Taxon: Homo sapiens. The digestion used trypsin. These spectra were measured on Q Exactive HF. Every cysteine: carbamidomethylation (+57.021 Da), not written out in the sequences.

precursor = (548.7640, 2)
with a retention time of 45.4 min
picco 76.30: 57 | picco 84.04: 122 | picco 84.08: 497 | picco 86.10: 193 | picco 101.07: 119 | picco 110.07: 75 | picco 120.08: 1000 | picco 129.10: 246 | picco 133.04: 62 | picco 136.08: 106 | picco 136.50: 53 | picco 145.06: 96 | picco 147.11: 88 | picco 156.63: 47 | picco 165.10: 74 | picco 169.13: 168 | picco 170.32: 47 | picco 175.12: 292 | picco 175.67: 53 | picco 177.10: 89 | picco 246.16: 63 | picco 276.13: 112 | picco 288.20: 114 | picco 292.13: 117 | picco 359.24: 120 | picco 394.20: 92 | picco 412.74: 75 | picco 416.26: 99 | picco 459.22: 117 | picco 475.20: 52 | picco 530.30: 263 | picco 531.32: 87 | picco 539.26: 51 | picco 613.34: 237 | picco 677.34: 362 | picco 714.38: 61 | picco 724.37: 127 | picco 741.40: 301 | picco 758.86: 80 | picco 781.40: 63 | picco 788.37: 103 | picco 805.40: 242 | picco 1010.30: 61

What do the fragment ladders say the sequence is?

Precursor (2+) at m/z 548.7640: neutral mass 1095.513 Da.

y ladder from the C-terminus, baseline water + proton = 19.018:
y1 175.12: +156.10 = R
y2 288.20: +113.08 = L/I
y3 416.26: +128.06 = Q
y4 530.30: +114.04 = N
y5 677.34: +147.04 = M(+15.99)
y6 805.40: +128.06 = Q
Gap between the last y ion and the whole peptide (MH+): 291.12 = a gap that could be Q + Y

b series, read from the N-terminus, starting from a proton (1.007):
b2 145.06: +144.05 = a gap that could be G + S
b3 292.13: +147.07 = F

Together the steps give <144.05>FQM(+15.99)NQLR, with each open stretch written as its mass. Any L could be I.

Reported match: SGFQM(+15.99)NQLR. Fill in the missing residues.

SG accounts for the 144.05 gap (calc. 144.053).
Calculated mass 1095.513 Da; observed 1095.513 Da.

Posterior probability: 0.99
Fragment assignments:
| m/z | ion |
|---|---|
| 84.04 | imm Q-NH3 |
| 86.10 | imm L/I |
| 101.07 | imm Q |
| 120.08 | imm F |
| 145.06 | b_2 |
| 175.12 | y_1 |
| 276.13 | internal-FQ |
| 288.20 | y_2 |
| 292.13 | b_3 |
| 416.26 | y_3 |
| 530.30 | y_4 |
| 613.34 | y_5-CH4SO |
| 677.34 | y_5 |
| 741.40 | y_6-CH4SO |
| 788.37 | y_6-NH3 |
| 805.40 | y_6 |